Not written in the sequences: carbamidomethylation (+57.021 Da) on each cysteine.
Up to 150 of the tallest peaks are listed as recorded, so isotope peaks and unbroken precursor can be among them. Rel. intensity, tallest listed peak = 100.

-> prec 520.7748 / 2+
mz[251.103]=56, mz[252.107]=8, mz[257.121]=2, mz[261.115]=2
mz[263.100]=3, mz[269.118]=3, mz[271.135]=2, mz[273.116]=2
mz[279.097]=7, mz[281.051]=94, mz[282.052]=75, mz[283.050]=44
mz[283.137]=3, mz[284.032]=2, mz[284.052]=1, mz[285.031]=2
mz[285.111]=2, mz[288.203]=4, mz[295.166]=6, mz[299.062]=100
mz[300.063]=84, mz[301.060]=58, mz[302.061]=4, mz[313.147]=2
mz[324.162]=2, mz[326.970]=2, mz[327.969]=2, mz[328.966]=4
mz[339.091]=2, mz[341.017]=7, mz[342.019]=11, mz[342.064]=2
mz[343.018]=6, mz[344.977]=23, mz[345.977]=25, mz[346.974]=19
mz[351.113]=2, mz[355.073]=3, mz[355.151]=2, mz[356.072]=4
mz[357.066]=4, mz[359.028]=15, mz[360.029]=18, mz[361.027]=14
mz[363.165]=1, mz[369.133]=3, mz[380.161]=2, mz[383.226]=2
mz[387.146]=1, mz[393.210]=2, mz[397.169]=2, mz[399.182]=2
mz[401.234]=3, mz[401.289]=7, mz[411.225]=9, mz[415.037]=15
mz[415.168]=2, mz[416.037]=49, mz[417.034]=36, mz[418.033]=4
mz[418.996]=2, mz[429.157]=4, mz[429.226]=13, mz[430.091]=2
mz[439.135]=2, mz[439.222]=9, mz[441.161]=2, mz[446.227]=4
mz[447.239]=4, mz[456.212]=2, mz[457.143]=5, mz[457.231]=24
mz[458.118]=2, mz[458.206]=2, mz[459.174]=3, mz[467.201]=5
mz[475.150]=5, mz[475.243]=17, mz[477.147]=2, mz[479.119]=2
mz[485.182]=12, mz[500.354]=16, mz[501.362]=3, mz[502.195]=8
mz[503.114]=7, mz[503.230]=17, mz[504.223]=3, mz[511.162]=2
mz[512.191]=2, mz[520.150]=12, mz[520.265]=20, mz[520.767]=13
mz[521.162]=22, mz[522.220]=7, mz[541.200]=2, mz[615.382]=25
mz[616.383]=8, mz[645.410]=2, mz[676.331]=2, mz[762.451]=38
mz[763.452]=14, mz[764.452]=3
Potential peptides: {"DYFDVLIR": "confident"}
Mods: none
Chemical formula: C49H73N11O14
Precursor error: +1.2 ppm
Backbone bonds with an ion: 5 of 7
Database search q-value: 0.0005
Precursor neutral mass: 1039.535 Da
Residues the ladder does not order: D1-Y2, I7-R8
Explained peaks:
ion	m/z
a2	251.103
a2 M+1	252.107
b2	279.097
y2	288.203
y3	401.289
y4	500.354
y4 M+1	501.362
y5	615.382
y5 M+1	616.383
y6	762.451
y6 M+1	763.452
y6 M+2	764.452

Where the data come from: The proteins were cleaved with trypsin. Spectra were acquired on Orbitrap Exploris 480.